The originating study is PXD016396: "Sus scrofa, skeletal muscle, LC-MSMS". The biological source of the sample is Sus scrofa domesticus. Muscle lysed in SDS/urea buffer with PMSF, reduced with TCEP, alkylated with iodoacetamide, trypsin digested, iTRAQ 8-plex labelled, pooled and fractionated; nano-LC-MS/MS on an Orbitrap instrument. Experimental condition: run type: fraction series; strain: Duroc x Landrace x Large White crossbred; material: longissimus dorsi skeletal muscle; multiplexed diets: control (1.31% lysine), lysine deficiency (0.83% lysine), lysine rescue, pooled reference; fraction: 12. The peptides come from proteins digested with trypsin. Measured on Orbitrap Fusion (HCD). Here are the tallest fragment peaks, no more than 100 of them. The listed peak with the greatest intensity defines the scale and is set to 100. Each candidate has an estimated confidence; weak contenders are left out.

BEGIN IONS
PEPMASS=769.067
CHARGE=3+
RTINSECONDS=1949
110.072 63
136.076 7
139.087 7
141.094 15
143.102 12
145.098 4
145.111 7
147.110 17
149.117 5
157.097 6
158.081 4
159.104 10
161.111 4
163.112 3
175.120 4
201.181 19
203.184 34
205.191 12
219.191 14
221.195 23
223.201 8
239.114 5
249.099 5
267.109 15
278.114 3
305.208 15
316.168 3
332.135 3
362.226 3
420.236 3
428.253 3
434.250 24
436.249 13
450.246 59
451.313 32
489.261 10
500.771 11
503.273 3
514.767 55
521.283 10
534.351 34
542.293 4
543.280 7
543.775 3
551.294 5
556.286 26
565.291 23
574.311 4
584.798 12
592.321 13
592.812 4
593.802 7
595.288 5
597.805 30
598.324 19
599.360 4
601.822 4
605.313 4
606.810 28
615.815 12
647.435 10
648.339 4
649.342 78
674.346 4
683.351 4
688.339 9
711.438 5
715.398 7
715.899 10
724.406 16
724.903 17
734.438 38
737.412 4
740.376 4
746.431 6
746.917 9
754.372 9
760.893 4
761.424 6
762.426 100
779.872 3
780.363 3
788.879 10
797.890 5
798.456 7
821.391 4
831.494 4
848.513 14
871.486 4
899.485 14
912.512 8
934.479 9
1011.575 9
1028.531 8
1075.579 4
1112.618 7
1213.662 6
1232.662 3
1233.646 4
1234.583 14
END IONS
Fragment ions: y(1) (451.313) | y(3) (711.438) | y(4) (798.456) | y(5) (912.512) | y(6) (1075.579) | b(1) (434.250) | b(2) (521.283) | b(3) (592.321) | b(4) (649.342) | b(5) (762.426) | b(6) (899.485) | b(6)++ (450.246) | b(7) (1028.531) | b(7)++ (514.767) | b(8)++ (565.291) | b(9)++ (615.815) | b(11)++ (754.372) | b(12)++ (797.890) | y(2)-CH4SO (534.351) | y(3)-CH4SO (647.435) | y(5)-CH4SO (848.513) | y(6)-CH4SO (1011.575) | y(7)-CH4SO (1112.618) | y(8)-CH4SO (1213.662) | b(2)-H2O (503.273) | b(3)-H2O (574.311) | b(8)-H2O++ (556.286) | b(9)-H2O++ (606.810) | b(10)-H2O++ (688.339) | b(12)-H2O++ (788.879) | a(6) (871.486) | internal HE-CO (239.114) | internal HE-H2O (249.099) | internal HE (267.109) | internal YN (278.114) | imm H (110.072) | imm Y (136.076)
First choice: [iTRAQ8plex]-ESAGIHETTYNSIM[Oxidation]K[iTRAQ8plex] (very strong)
PTMs: an iTRAQ 8-plex tag on the N-terminus, oxidation on M14 and an iTRAQ 8-plex tag on K15 | Chemical formula: C85[13C]14H161N25[15N]2O33S | Calculated mass: 2304.1881 Da | Cleavages seen: 13 of 14 | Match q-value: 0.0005 | Measured neutral mass: 2304.179 Da | Cleavage: one end was not made by the enzyme | Residues whose order the peaks leave open: I13-M14